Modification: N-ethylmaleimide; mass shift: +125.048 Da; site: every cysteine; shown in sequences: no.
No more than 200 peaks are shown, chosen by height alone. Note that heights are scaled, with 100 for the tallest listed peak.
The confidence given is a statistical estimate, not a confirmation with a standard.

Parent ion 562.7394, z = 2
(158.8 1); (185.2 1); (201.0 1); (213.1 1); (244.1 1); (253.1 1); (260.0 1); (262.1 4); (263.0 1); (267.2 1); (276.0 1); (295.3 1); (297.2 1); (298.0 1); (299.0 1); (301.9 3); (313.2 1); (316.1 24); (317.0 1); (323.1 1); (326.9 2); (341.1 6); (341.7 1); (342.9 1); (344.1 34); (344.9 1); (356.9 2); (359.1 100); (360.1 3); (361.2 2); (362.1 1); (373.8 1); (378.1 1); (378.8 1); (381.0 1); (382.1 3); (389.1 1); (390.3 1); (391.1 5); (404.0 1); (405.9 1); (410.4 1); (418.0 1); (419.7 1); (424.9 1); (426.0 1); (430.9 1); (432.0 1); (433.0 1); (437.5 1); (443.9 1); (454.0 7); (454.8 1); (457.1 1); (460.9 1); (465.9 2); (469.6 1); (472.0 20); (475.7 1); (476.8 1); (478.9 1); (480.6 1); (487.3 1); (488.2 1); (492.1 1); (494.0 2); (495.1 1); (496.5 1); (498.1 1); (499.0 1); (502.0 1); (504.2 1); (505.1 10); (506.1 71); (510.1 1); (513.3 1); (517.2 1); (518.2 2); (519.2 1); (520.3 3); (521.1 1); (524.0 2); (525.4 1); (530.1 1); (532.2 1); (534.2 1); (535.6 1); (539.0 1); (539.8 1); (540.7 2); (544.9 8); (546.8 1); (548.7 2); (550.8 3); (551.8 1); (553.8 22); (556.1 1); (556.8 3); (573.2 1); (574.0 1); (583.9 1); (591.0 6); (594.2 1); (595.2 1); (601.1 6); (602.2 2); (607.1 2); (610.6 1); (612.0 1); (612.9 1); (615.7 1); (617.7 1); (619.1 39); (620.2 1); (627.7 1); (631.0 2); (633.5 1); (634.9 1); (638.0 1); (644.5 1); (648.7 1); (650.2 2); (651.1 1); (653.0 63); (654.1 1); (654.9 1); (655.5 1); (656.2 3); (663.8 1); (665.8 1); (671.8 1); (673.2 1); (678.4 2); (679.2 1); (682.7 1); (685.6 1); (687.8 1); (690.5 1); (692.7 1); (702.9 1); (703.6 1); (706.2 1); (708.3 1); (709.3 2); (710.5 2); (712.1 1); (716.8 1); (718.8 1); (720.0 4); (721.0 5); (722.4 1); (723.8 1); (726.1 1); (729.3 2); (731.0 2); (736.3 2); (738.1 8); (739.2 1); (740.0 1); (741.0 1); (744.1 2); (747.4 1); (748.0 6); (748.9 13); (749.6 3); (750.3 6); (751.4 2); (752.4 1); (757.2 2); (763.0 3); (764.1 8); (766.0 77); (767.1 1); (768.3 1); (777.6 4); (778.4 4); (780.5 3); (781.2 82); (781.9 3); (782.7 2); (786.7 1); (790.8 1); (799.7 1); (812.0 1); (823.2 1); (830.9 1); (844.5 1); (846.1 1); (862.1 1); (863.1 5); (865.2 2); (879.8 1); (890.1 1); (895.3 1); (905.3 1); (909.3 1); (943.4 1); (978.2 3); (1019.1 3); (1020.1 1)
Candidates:
#1 DCQFFPDK - confident, 99%
Mods: only the fixed ones; Molecular formula: C51H69N11O16S; Precursor mass error: -0.2 ppm; Share of listed intensity explained: 70%; Backbone bonds with an ion: 7 of 7; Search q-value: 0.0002; Stretches of unproven order: none
Assignments:
262.1,y2
316.1,a2
341.1,y3-H2O
344.1,b2
359.1,y3
360.1,y3 M+1
391.1,y6²⁺
454.0,b3-H2O
472.0,b3
505.1,y7²⁺
506.1,y4
553.8,precursor-H2O²⁺
601.1,b4-H2O
602.2,b4-H2O M+1
619.1,b4
620.2,b4 M+1
653.0,y5
654.1,y5 M+1
738.1,a5
766.0,b5
767.1,b5 M+1
781.2,y6
863.1,b6
978.2,b7

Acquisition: Digestion protease: trypsin. Data were collected with CID fragmentation on Orbitrap Fusion Lumos. Low-resolution MS/MS; allow 0.5 m/z on fragment masses.